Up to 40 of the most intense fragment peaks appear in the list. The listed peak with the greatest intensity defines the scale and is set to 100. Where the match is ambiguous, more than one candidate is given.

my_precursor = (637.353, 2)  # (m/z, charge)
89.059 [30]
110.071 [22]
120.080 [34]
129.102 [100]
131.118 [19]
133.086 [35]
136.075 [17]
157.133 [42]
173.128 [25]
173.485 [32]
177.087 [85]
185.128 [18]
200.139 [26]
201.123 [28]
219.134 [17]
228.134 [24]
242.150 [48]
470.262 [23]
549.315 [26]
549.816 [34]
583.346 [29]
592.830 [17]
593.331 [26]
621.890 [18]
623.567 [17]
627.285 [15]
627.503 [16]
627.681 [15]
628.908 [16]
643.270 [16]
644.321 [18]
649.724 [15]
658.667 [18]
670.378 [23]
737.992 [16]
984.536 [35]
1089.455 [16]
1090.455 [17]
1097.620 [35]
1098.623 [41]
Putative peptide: LQLDLSSINISA, secure
Formula: C55H96N14O20
Bond coverage: 6 of 11
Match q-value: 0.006
Protein match: ATPase family AAA domain-containing protein 2 (ATAD2, Q6PL18)
Residues: 665-676
Species: Homo sapiens
Peak annotations: 177.087 y2; 242.150 b2; 470.262 b4; 583.346 b5; 670.378 b6; 984.536 b9; 1097.620 b10; 1098.623 b10+i

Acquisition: Organism: Homo sapiens. Was there a digestion step? No, the peptides were measured without protease treatment. Recorded with HCD fragmentation (instrument: Orbitrap Fusion).